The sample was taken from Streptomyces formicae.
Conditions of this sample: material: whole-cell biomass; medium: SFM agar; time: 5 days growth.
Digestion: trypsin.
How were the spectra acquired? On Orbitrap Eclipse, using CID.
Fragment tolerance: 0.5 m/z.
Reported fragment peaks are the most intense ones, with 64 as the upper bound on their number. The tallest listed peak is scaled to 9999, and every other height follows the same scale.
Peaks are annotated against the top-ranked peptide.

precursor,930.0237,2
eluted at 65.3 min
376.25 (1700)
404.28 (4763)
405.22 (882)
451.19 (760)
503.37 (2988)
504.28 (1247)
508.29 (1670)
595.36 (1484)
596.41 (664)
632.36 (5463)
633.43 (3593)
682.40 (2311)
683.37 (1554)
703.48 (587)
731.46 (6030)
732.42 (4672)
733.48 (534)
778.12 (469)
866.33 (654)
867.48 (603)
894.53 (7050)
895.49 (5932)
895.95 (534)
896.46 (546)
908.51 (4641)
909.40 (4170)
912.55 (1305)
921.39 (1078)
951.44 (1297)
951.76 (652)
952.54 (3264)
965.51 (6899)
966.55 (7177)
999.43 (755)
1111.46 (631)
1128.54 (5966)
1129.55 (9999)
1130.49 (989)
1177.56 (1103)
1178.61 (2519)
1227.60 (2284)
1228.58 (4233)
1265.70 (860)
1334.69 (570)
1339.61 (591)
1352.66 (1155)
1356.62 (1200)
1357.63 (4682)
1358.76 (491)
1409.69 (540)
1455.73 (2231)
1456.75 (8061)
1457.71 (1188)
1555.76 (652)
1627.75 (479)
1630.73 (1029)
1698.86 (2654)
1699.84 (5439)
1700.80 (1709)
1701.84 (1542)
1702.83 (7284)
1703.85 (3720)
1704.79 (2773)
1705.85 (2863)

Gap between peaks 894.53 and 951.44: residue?
The step is 56.91; glycine (G) has residue mass 57.02 and matches it.

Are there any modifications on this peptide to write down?
Yes, namely a TMTpro tag on the N-terminus and a TMTpro tag on K12.

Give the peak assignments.
| m/z | ion |
|---|---|
| 451.19 | y1 |
| 508.29 | y2 |
| 595.36 | y3 |
| 682.40 | y4 |
| 908.51 | y6 |
| 965.51 | y7 |
| 1128.54 | y8 |
| 1227.60 | y9 |
| 1356.62 | y10 |
| 1455.73 | y11 |
| 404.28 | b1 |
| 503.37 | b2 |
| 632.36 | b3 |
| 731.46 | b4 |
| 894.53 | b5 |
| 951.44 | b6 |
| 1177.56 | b8 |
| 1111.46 | y8-NH3 |
| 1339.61 | y10-NH3 |
| 1334.69 | b10-NH3 |
| 376.25 | a1 |
| 703.48 | a4 |
| 405.22 | b1 iso1 |
| 504.28 | b2 iso1 |
| 596.41 | y3 iso1 |

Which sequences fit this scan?
1. (+304.21)-VVEVYGPESSGK(+304.21) (99%)

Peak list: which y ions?
y1, y2, y3, y4, y6, y7, y8, y9, y10 and y11.